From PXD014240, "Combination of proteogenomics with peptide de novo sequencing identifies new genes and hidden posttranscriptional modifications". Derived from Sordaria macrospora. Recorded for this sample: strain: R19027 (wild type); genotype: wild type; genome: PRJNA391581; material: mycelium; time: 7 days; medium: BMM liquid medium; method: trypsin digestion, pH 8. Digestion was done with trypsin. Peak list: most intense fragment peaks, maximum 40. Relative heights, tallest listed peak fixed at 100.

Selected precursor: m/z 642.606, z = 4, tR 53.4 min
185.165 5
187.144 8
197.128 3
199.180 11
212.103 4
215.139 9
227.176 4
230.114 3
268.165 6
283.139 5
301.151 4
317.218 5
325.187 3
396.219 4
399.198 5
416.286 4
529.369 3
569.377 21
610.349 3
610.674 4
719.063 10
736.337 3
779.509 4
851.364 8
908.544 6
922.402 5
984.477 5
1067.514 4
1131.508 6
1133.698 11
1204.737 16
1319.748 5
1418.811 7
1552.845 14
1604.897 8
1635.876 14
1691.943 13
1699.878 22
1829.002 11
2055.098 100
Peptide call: AGATLVPEHSWVDAPKEHIIVGLK
P(correct): 98%
Mods: none | Chemical formula: C118H187N31O33 | Explained intensity: 66% | Bond coverage: 15 of 23 | Measured neutral mass: 2566.395 Da | Stretches of unproven order: A1-T4, L5-V6, P15-K16, H18-I19, G22-K24
Peak annotations: 187.144 [internal TL-CO], 197.128 [internal VP], 199.180 [internal II-CO], 212.103 [internal GAT-H2O], 215.139 [internal TL], 227.176 [internal II], 230.114 [internal GAT], 283.139 [b4-H2O], 301.151 [b4], 317.218 [y3], 396.219 [b5-H2O], 416.286 [y4], 529.369 [y5], 610.349 [b7], 736.337 [internal PEHSWV], 779.509 [y7], 908.544 [y8], 1133.698 [y10], 1204.737 [y11], 1319.748 [y12], 1418.811 [y13], 1604.897 [y14], 1691.943 [y15], 1829.002 [y16], 2055.098 [y18]